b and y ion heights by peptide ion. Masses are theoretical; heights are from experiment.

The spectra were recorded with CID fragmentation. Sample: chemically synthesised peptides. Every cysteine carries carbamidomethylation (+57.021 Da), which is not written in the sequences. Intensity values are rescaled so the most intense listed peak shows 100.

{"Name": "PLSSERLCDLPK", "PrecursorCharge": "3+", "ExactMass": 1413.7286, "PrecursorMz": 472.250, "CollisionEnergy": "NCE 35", "peakList": [[147.113, 5, "y1+"], [211.144, 7, "b2+"], [244.166, 6, "y2+"], [298.176, 2, "b3+"], [357.250, 17, "y3+"], [373.199, 3, "y6++"], [385.208, 2, "b4+"], [451.250, 9, "y7++"], [514.251, 1, "b5+"], [515.771, 2, "y8++"], [529.750, 15, "b9++"], [559.287, 7, "y9++"], [586.292, 7, "b10++"], [602.803, 100, "y10++"], [632.307, 2, "y5+"], [634.819, 4, "b11++"], [659.345, 19, "y11++"], [745.391, 4, "y6+"]]}

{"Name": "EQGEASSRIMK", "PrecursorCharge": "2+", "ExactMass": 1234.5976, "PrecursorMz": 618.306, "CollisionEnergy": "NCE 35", "peakList": [[258.108, 27, "b2+"], [278.153, 18, "y2+"], [391.237, 18, "y3+"], [396.723, 18, "y7++"], [479.733, 9, "b9++"], [489.755, 45, "y9++"], [545.253, 64, "b10++"], [547.338, 9, "y4+"], [553.785, 100, "y10++"], [634.370, 27, "y5+"], [721.403, 55, "y6+"], [792.440, 100, "y7+"], [845.375, 9, "b8+"], [921.482, 18, "y8+"], [958.459, 36, "b9+"], [978.504, 73, "y9+"], [1089.499, 73, "b10+"], [1106.562, 18, "y10+"]]}

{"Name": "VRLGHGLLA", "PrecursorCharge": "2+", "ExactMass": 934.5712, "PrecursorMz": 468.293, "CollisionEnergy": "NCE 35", "peakList": [[203.139, 8, "y2+"], [256.177, 2, "b2+"], [282.174, 1, "b5++"], [284.166, 2, "y6++"], [310.685, 17, "b6++"], [340.708, 1, "y7++"], [367.227, 93, "b7++"], [369.261, 2, "b3+"], [373.245, 1, "y4+"], [418.759, 2, "y8++"], [423.769, 100, "b8++"], [426.282, 1, "b4+"], [563.341, 10, "b5+"], [620.363, 6, "b6+"], [680.409, 3, "y7+"], [733.447, 22, "b7+"]]}